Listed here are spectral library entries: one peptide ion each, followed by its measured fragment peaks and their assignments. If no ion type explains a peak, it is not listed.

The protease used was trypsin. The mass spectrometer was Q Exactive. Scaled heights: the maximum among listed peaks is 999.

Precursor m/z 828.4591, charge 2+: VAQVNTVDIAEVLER
- mz 299.172 intensity 999 [b3+]
- mz 1258.666 intensity 992 [y11+]
- mz 944.508 intensity 957 [y8+]
- mz 175.120 intensity 906 [y1+]
- mz 1043.577 intensity 676 [y9+]
- mz 1144.627 intensity 630 [y10+]
- mz 171.113 intensity 468 [b2+]
- mz 1357.735 intensity 467 [y12+]
- mz 200.104 intensity 431 [internal AQ]
- mz 143.119 intensity 416 [a2+]
- mz 716.397 intensity 345 [y6+]
- mz 200.140 intensity 342 [internal QV-CO]
- mz 201.124 intensity 338 [internal TV]
- mz 1241.644 intensity 267 [y11-NH3+]
- mz 228.135 intensity 246 [internal QV]
- mz 185.129 intensity 239 [internal IA]
- mz 183.113 intensity 235 [internal TV-H2O]
- mz 157.134 intensity 232 [internal IA-CO]
- mz 229.119 intensity 225 [internal DI]
- mz 516.316 intensity 206 [y4+]
- mz 645.359 intensity 162 [y5+]
- mz 1240.664 intensity 141 [y11-H2O+]
- mz 398.241 intensity 137 [b4+]
- mz 417.247 intensity 134 [y3+]
- mz 734.891 intensity 133 [y13-NH3++]
- mz 300.156 intensity 131 [internal DIA]
- mz 1340.707 intensity 82 [y12-NH3+]
- mz 400.222 intensity 67 [y3-NH3+]
- mz 342.203 intensity 59 [internal EVL]
Reliability: 90%

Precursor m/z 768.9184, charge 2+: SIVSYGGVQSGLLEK
- mz 201.123 intensity 999 [b2+]
- mz 136.076 intensity 951 [imm Y]
- mz 173.128 intensity 912 [a2+]
- mz 987.551 intensity 618 [y10+]
- mz 143.118 intensity 528 [internal GL-CO]
- mz 1237.642 intensity 452 [y12+]
- mz 147.113 intensity 381 [y1+]
- mz 187.107 intensity 363 [internal VS]
- mz 171.113 intensity 299 [internal GL]
- mz 930.526 intensity 272 [y9+]
- mz 1150.607 intensity 269 [y11+]
- mz 130.086 intensity 249 [y1-NH3+]
- mz 258.144 intensity 225 [y2-H2O+]
- mz 774.436 intensity 220 [y7+]
- mz 369.212 intensity 193 [b4-H2O+]
- mz 646.375 intensity 166 [y6+]
- mz 213.159 intensity 162 [internal IV]
- mz 228.134 intensity 150 [internal VQ]
- mz 300.191 intensity 142 [b3+]
- mz 559.345 intensity 107 [y5+]
- mz 1336.710 intensity 91 [y13+]
- mz 757.408 intensity 62 [y7-NH3+]
- mz 873.502 intensity 47 [y8+]
Reliability: 99%

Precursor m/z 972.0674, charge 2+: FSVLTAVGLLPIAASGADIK
- mz 942.527 intensity 999 [y10+]
- mz 1225.715 intensity 686 [y13+]
- mz 1055.607 intensity 472 [y11+]
- mz 590.317 intensity 288 [y6+]
- mz 1324.782 intensity 160 [y14+]
- mz 1395.823 intensity 148 [y15+]
- mz 440.251 intensity 147 [internal PIAAS]
- mz 316.165 intensity 144 [b3-H2O+]
- mz 601.336 intensity 139 [b6-H2O+]
- mz 732.387 intensity 126 [y8+]
- mz 211.145 intensity 123 [internal LP]
- mz 183.149 intensity 122 [internal LP-CO]
- mz 1168.696 intensity 107 [y12+]
- mz 235.108 intensity 104 [b2+]
- mz 201.123 intensity 90 [internal DI-CO]
- mz 503.282 intensity 87 [y5+]
- mz 229.118 intensity 86 [internal DI]
- mz 661.350 intensity 83 [y7+]
Reliability: 99%